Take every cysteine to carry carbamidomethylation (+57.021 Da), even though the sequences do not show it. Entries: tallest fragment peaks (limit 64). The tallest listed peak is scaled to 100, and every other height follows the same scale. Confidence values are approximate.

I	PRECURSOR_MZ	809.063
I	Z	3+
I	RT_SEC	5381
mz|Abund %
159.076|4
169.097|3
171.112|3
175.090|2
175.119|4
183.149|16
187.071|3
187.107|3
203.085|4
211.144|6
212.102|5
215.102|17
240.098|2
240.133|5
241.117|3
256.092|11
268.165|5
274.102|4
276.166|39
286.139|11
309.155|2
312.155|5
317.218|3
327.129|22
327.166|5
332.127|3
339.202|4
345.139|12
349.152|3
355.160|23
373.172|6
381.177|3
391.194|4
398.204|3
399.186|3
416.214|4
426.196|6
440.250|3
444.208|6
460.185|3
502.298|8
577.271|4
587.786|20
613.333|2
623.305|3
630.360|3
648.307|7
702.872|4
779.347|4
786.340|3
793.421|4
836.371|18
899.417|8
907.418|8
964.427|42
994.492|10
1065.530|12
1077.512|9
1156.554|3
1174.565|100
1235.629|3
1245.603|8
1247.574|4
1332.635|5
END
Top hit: MAEQPTQLYGAGIASNYQGQGLK
Posterior probability: 90%
PTMs: none
Molecular formula: C105H165N29O35S
Matched intensity: 12%
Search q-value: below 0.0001
Peak labels: y10 = 1065.53; y9 = 994.49; y5 = 502.30; b12 = 1247.57; b2 = 203.09; y7 = 793.42; b4 = 460.19; y3 = 317.22; y6 = 630.36; b7 = 786.34; y12 = 1235.63; b3 = 332.13; y6-NH3 = 613.33; a2 = 175.09
Probable second peptide in the scan: VDASAPIGAGMAWDTR, charge 2, m/z 809.39; its peaks: y1 = 175.12; b2 = 215.10; y2 = 276.17; b3 = 286.14; b4 = 373.17; y3 = 391.19; b5 = 444.21; y4 = 577.27; y5 = 648.31; y6 = 779.35; y7 = 836.37; y9 = 964.43; y10 = 1077.51; y11 = 1174.57; y12 = 1245.60; y13 = 1332.64

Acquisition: Species in the dataset: Alteromonas macleodii and Ruegeria pomeroyi DSS-3. Experimental condition: strain: DSS-3; material: cells; medium: acetate. Peptides were generated by digestion with trypsin. Instrument | Orbitrap Fusion.